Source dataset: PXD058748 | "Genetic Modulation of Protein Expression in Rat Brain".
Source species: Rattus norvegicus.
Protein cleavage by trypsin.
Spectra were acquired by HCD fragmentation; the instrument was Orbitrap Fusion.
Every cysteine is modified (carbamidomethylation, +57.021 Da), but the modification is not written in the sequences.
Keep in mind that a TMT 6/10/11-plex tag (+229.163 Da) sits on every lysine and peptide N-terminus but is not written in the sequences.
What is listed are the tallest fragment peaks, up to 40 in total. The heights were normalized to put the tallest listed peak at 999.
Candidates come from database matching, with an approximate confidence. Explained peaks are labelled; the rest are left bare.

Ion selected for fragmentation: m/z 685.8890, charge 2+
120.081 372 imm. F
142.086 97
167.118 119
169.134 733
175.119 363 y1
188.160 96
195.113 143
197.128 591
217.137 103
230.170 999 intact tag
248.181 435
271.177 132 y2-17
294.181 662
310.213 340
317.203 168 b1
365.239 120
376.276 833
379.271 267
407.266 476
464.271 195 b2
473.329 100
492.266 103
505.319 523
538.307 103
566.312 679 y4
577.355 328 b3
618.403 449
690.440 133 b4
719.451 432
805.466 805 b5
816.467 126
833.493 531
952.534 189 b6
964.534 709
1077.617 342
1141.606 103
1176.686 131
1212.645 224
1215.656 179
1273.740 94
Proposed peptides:
#1 SFLLDFMLR (prob. 60%)
#2 SFILDFMLR (prob. 35%)
Measured neutral mass: 1369.763 Da